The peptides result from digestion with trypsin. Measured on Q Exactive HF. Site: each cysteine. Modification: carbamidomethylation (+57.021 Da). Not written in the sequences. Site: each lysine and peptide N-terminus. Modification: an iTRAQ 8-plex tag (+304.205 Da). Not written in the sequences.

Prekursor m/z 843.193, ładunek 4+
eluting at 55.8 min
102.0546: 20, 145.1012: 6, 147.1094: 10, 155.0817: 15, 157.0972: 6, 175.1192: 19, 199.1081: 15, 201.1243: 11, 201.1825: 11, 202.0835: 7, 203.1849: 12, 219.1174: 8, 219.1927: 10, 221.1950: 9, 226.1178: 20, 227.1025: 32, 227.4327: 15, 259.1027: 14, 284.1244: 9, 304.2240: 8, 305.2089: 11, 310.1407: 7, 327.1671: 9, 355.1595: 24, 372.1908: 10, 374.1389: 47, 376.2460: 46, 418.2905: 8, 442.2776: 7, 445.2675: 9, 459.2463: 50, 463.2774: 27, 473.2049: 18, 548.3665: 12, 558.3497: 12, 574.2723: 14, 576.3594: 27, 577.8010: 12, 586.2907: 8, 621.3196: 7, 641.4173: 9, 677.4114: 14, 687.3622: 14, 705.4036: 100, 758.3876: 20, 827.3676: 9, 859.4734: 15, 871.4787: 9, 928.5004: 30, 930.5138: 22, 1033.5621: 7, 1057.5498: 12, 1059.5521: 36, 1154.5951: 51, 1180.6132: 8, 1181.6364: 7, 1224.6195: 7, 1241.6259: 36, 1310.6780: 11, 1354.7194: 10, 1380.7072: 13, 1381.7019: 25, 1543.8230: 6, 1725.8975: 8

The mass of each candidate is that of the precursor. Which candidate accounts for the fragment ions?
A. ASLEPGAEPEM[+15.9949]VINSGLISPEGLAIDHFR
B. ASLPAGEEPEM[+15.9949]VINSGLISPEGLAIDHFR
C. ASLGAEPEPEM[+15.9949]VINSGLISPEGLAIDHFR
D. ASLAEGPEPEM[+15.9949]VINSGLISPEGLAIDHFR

Answer: A, ASLEPGAEPEM[+15.9949]VINSGLISPEGLAIDHFR. Per candidate, the matched b and y ions number 21 for A, 19 for B, 19 for C and 19 for D.

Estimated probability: 90%
Fragment assignments:
705.4036 → b4
1154.5951 → y10
459.2463 → y3
374.1389 → internal PEM[+15.9949]
376.2460 → b1
1059.5521 → b8
1241.6259 → y11
227.1025 → internal EP
928.5004 → y8
463.2774 → b2
576.3594 → b3
355.1595 → internal EPGA
930.5138 → b7
226.1178 → internal PGA
102.0546 → immonium E
758.3876 → y6
175.1192 → y1
473.2049 → internal PEM[+15.9949]V
859.4734 → b6
155.0817 → internal PG
199.1081 → internal EP-CO
259.1027 → internal NSG
687.3622 → y5
677.4114 → a4
574.2723 → y4
548.3665 → a3
577.8010 → y10^2
1057.5498 → y9
558.3497 → b3-H2O
201.1243 → internal SL
1354.7194 → y12
445.2675 → b2-H2O
871.4787 → y7
284.1244 → internal EPG
1725.8975 → y16
586.2907 → internal PEM[+15.9949]VI
202.0835 → internal NS
1224.6195 → y11-NH3
621.3196 → y11^2